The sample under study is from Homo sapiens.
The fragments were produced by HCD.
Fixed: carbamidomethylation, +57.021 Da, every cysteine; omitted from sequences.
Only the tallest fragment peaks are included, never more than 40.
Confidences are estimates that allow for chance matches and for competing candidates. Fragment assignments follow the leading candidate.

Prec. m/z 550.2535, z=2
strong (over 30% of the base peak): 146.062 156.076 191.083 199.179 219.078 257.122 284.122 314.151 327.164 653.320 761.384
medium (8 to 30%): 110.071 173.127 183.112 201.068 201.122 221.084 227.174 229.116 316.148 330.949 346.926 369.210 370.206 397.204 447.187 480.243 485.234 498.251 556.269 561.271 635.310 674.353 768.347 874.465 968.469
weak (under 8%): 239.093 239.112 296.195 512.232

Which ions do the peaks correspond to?
imm(H) at 110.071, y1+ at 156.076, internal SL-CO at 173.127, internal SL-H2O at 183.112, a2+ at 191.083, b2-H2O+ at 201.068, internal SL at 201.122, b2+ at 219.078, internal LD at 229.116, y2-H2O+ at 239.112, y2+ at 257.122, internal DPA at 284.122, b3-H2O+ at 314.151, internal SLD at 316.148, y6++ at 327.164, y3+ at 370.206, internal LDPA at 397.204, b4+ at 447.187, y4+ at 485.234, internal PADLT at 498.251, y5+ at 556.269, y6-H2O+ at 635.310, y6+ at 653.320, y7+ at 768.347, y9+ at 968.469

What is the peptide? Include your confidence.
MSLDPADLTH, near certain